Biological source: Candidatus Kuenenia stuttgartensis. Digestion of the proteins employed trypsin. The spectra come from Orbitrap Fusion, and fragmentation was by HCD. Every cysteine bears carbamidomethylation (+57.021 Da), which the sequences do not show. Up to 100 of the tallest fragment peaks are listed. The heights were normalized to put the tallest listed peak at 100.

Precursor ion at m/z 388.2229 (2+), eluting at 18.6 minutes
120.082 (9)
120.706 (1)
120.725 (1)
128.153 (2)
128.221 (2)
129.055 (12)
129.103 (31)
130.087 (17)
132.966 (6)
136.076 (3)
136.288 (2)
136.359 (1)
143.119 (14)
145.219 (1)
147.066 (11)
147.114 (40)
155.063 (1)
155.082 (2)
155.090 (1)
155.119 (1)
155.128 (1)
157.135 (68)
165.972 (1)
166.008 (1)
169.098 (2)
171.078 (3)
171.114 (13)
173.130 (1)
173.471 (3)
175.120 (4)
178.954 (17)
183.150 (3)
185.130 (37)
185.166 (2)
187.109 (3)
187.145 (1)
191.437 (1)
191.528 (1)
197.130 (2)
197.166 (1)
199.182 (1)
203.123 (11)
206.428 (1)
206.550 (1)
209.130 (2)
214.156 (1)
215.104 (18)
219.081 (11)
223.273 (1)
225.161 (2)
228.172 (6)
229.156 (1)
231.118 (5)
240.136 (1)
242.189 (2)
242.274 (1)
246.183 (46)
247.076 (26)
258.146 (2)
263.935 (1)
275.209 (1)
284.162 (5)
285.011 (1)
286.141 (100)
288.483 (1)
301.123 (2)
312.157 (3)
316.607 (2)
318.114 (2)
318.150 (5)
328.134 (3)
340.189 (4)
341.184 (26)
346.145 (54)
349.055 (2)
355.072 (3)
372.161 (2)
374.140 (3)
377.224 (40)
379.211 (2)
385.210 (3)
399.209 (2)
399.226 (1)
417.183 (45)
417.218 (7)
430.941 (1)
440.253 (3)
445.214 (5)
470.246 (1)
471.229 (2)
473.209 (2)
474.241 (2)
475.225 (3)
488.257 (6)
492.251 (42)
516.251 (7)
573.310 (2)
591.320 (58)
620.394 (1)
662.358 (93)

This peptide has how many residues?
7 amino acid residues.

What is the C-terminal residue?
K, that is, lysine.

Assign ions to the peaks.
* 147.114 = y1 +K
* 246.183 = y2 +V
* 377.224 = y3 +M
* 492.251 = y4 +D
* 591.320 = y5 +V
* 662.358 = y6 +A
* 185.130 = b2 +IA
* 399.226 = b4 +VD
* 129.103 = y1-18
* 130.087 = y1-17
* 228.172 = y2-18
* 229.156 = y2-17
* 474.241 = y4-18
* 475.225 = y4-17
* 573.310 = y5-18
* 157.135 = a2
* 143.119 = AV-28 internal
* 171.114 = AV internal
* 187.109 = VD-28 internal
* 203.123 = MV-28 internal
* 215.104 = VD internal
* 219.081 = DM-28 internal
* 231.118 = MV internal
* 247.076 = DM internal
* 286.141 = AVD internal
* 346.145 = VDM internal
* 417.183 = AVDM internal
* 445.214 = VDMV internal

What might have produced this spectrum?
IAVDMVK
Chance of being right: 99%